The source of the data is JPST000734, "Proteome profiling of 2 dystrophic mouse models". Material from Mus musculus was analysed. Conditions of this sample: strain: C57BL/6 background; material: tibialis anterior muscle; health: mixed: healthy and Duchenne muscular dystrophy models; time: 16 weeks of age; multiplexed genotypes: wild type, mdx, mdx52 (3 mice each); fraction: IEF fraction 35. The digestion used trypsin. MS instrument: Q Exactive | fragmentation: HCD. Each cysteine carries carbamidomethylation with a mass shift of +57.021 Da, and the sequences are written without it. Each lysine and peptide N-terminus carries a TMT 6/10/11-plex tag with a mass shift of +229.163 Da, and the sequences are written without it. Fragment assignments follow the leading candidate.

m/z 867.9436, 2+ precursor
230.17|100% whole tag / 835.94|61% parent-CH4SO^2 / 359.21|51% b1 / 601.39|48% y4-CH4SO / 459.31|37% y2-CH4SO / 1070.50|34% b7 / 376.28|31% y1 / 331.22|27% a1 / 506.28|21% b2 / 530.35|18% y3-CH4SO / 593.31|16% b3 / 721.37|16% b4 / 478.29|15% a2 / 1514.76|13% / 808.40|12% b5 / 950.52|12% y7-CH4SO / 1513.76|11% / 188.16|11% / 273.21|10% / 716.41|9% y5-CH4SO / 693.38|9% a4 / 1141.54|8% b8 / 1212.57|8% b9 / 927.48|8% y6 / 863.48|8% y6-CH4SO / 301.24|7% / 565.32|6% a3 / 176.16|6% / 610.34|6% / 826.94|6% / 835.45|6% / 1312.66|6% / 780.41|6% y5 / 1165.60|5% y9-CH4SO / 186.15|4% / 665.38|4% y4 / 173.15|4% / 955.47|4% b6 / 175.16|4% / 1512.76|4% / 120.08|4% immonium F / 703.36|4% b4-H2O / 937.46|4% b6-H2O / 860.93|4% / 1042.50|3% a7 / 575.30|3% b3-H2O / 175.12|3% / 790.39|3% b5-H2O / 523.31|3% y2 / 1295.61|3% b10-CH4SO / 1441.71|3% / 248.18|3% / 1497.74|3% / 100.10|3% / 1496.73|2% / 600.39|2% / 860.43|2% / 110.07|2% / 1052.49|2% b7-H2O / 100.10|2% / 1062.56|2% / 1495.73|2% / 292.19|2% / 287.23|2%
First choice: EFSQSFDAAM[Oxidation]K [firm]
PTMs: oxidation on M10; Theoretical neutral mass: 1733.8700 Da; Backbone bonds with an ion: 10 of 10; Protein's organism: Mus musculus; Observed mass: 1733.873 Da; Residues whose order the peaks leave open: none